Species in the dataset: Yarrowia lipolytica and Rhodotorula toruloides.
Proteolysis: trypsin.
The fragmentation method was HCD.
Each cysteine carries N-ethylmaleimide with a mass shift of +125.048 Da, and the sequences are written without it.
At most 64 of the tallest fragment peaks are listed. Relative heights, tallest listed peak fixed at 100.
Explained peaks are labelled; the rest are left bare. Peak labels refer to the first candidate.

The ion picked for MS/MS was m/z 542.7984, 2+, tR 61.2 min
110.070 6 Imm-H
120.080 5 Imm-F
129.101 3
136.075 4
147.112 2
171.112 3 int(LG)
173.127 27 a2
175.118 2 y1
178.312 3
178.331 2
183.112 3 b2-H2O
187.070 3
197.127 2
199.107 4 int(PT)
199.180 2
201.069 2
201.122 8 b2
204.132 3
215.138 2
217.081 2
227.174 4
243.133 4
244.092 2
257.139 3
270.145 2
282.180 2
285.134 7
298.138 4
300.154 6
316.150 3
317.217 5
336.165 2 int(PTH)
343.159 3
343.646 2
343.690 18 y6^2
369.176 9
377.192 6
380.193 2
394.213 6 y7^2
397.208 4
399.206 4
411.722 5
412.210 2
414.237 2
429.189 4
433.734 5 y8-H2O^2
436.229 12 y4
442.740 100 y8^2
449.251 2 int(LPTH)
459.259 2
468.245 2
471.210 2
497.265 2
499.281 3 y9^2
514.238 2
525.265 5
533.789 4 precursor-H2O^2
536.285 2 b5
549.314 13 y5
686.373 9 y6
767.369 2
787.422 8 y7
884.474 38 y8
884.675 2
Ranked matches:
#1 SLPTHLGGFR 0.99
Theoretical neutral mass: 1083.5825 Da
Error: -0.3 ppm
Matched intensity: 69%
Bond coverage: 7 of 9
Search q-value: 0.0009
Observed mass: 1083.582 Da
Stretches of unproven order: G7-F9